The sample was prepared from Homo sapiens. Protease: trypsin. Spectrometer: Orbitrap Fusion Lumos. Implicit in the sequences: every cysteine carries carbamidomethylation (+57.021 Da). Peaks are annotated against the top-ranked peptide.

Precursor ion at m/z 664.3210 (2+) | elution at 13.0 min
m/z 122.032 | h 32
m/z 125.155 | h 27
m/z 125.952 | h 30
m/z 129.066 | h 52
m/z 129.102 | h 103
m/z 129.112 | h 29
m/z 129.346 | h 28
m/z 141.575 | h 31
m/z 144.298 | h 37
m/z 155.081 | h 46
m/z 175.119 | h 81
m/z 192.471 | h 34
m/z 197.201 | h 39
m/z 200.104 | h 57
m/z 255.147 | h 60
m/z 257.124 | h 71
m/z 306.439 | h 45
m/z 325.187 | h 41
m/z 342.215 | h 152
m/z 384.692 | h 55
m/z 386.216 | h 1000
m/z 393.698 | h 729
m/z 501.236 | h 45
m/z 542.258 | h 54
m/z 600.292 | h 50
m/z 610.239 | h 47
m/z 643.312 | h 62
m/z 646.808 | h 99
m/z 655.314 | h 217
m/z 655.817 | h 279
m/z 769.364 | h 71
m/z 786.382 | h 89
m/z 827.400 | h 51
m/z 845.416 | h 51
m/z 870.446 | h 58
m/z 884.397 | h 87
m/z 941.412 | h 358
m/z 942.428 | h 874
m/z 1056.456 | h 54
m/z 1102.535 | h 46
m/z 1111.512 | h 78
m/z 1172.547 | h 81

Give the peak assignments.
y1 +R at 175.12; y4 +GGP at 386.22; y5 +D at 501.24; y7 +ER at 786.38; y7^2+ at 393.70; y12^2+ at 600.29; b2 +GA at 129.07; b3 +A at 200.10; b4 +G at 257.12; b7 +LGD at 542.26; b9 +ER at 827.40; b10 +D at 942.43; b12 +GG at 1056.46; y2-17 at 255.15; y7-17 at 769.36; y7-18^2+ at 384.69; y8-17 at 884.40; y9-17 at 941.41; y11-17 at 1111.51; parent-18^2+ at 655.31; parent-17^2+ at 655.82; internal GP at 155.08; imm. R at 129.11

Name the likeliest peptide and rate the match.
GAAGLGDERDGGPR (prob. 99%)

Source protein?
Band 4.1-like protein 4B (EPB41L4B, Q9H329), residues 25 to 38.

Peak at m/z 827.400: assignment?
At m/z 827.400 the ion is b9, which denotes the first 9 residues (GAAGLGDER), charge 1+.

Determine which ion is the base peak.
m/z: 386.216 | Ion: y4 | Description: the last 4 residues (GGPR), charge 1+